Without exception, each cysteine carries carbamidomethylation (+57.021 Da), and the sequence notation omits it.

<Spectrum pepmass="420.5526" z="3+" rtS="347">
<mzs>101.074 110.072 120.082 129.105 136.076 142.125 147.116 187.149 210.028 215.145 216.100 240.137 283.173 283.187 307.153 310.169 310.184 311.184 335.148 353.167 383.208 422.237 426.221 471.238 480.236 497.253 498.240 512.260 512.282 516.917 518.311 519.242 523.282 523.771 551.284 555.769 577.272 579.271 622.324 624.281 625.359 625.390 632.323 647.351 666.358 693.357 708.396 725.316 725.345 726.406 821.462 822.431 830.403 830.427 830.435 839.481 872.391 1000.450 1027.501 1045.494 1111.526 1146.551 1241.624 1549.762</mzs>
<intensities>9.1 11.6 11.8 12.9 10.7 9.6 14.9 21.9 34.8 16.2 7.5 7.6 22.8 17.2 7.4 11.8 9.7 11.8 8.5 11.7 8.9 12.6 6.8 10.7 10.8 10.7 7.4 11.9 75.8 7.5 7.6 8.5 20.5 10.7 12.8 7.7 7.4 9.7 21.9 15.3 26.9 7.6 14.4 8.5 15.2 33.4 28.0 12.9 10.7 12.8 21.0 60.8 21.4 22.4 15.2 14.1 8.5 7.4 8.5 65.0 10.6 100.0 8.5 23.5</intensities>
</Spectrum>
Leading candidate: LTSQHAAEFQK (0.99)
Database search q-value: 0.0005; Measured neutral mass: 1258.636 Da; Stretches of unproven order: S3-Q4, F9-Q10
Annotation:
110.072	immonium H
120.082	immonium F
147.116	y1
422.237	y3
551.284	y4
622.324	y5
693.357	y6
830.427	y7
1027.501	y9-H2O
1045.494	y9
1146.551	y10

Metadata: The sample was obtained from Strongyloides stercoralis. Sample conditions: material: infective third-stage larvae (iL3); time: 3 days agar plate culture; extract: RapiGest SF in TEAB lysate, tryptic digest. Digested with trypsin. Acquired on TripleTOF 5600.